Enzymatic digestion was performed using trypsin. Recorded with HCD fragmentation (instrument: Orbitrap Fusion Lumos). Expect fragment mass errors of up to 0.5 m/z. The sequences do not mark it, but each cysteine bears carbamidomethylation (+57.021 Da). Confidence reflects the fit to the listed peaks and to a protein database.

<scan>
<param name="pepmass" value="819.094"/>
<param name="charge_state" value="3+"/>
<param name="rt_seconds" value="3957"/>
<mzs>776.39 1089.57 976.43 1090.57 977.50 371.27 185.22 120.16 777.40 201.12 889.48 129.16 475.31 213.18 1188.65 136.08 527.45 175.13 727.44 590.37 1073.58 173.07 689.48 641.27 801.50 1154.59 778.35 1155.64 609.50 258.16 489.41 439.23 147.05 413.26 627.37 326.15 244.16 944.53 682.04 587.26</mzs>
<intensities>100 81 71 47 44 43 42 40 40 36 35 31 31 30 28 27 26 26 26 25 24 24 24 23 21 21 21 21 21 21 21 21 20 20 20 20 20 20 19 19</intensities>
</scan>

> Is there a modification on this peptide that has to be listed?
No, none to report.

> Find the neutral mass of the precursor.
Result 2454.260 Da; calc: (m/z − 1.00728) × 3.

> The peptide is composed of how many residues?
It contains 23 residues.

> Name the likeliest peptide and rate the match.
1. IVEATLSDPNNLVISIGEDSVNR | secure, 99%

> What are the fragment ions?
y7 at 776.39, y10 at 1089.57, y9 at 976.43, y10 isotope at 1090.57, y9 isotope at 977.50, y3-NH3 at 371.27, a2 at 185.22, y7 isotope at 777.40, y8 at 889.48, y4 at 475.31, b2 at 213.18, y11 at 1188.65, y1 at 175.13, y5 at 590.37, a8 at 801.50, b11 at 1154.59, b4 at 413.26, b6 at 627.37

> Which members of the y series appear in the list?
y1, y4, y5, y7, y8, y9, y10 and y11.

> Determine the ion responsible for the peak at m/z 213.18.
m/z 213.18: b2, the first 2 residues (IV), charge 1+.

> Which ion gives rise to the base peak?
m/z 776.39 is assigned as y7, that is, the last 7 residues (GEDSVNR), charge 1+.

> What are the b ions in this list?
b2, b4, b6 and b11.